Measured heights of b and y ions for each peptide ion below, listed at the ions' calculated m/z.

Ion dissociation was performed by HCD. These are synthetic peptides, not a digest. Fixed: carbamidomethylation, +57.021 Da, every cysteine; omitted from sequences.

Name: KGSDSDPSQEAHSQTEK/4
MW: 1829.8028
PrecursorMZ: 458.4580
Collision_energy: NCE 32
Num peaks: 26
147.113 22 y1
186.124 6 b2
238.111 2 b5^2
273.156 9 b3
276.155 8 y2
344.151 3 b7^2
365.180 10 y6^2
377.203 11 y3
387.667 2 b8^2
388.183 35 b4
400.698 11 y7^2
414.530 54 y11^3
465.220 8 y8^2
475.215 35 b5
505.262 4 y4
529.249 12 y9^2
572.765 61 y10^2
590.242 100 b6
592.294 38 y5
621.291 51 y11^2
687.294 2 b7
729.353 23 y6
800.390 22 y7
929.432 17 y8
1057.491 3 y9
1144.523 8 y10

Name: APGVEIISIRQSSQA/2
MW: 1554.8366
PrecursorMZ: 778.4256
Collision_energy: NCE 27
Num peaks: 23
169.097 10 b2
218.114 7 y2
226.119 23 b3
305.146 9 y3
325.187 47 b4
454.230 37 b5
567.314 42 b6
669.872 6 b13^2
676.337 42 y6
680.398 35 b7
733.902 35 b14^2
742.907 76 y14^2
767.430 7 b8
789.421 22 y7
876.453 95 y8
989.537 100 y9
1036.615 7 b10
1102.621 60 y10
1231.664 91 y11
1251.706 7 b12
1330.733 6 y12
1338.738 8 b13
1387.754 27 y13

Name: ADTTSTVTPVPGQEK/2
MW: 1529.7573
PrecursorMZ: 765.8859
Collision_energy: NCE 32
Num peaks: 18
187.071 4 b2
276.155 2 y2
288.119 6 b3
389.167 3 b4
404.214 1 y3
461.235 3 y4
476.199 1 b5
558.288 100 y5
577.246 2 b6
657.357 3 y6
676.315 1 b7
754.409 30 y7
777.362 1 b8
855.457 30 y8
954.525 8 y9
1055.573 8 y10
1142.605 7 y11
1243.653 1 y12

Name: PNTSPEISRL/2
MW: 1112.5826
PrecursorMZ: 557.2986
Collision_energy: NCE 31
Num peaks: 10
212.103 42 b2
313.151 21 b3
357.711 7 y6^2
375.235 9 y3
488.319 7 y4
617.362 5 y5
714.414 100 y6
801.446 38 y7
902.494 59 y8
1016.537 50 y9

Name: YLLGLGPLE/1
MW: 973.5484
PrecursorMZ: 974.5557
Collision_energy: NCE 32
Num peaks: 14
148.060 3 y1
261.145 13 y2
277.155 37 b2
358.197 95 y3
390.239 6 b3
415.219 100 y4
447.260 43 b4
528.303 19 y5
560.344 5 b5
585.324 28 y6
617.366 10 b6
698.408 20 y7
714.419 5 b7
827.503 3 b8

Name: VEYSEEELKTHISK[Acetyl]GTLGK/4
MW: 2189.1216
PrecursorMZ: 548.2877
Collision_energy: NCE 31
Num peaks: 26
147.113 24 y1
204.134 23 y2
229.118 75 b2
317.218 13 y3
423.258 3 y8^2
442.270 4 y12^3
475.287 16 y5
491.788 19 y9^2
528.298 4 y14^3
542.311 17 y10^2
571.312 12 y15^3
600.323 53 y16^3
606.359 25 y11^2
645.393 11 y6
654.677 92 y17^3
662.901 27 y12^2
697.692 4 y18^3
727.422 44 y13^2
732.425 57 y7
791.944 56 y14^2
845.509 29 y8
856.465 54 y15^2
899.981 100 y16^2
981.513 5 y17^2
982.568 11 y9
1083.616 12 y10

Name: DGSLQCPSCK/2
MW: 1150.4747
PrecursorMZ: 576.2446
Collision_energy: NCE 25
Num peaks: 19
147.113 10 y1
173.056 9 b2
260.088 53 b3
307.143 9 y2
373.172 16 b4
390.162 13 y6^2
394.175 7 y3
446.704 22 y7^2
490.220 15 y8^2
491.228 81 y4
501.230 16 b5
518.731 4 y9^2
651.259 100 y5
661.261 13 b6
779.317 72 y6
845.346 1 b8
892.402 21 y7
979.434 5 y8
1005.376 3 b9

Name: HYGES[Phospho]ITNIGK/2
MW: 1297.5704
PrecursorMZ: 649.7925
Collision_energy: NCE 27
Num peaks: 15
147.113 27 y1
204.134 64 y2
301.130 100 b2
317.218 20 y3
431.261 14 y4
487.194 11 b4
532.309 19 y5
581.263 11 y10^2
645.393 13 y6
812.391 12 y7
982.367 23 b8
998.455 62 y9
1095.451 24 b9
1152.472 10 b10
1161.519 19 y10

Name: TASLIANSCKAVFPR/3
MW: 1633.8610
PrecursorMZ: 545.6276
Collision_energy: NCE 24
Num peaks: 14
173.092 20 b2
260.124 5 b3
272.172 2 y2
373.208 3 b4
419.240 3 y3
486.292 1 b5
518.309 2 y4
539.777 7 y9^2
575.295 29 y10^2
589.346 2 y5
631.837 41 y11^2
688.379 15 y12^2
731.895 100 y13^2
767.414 7 y14^2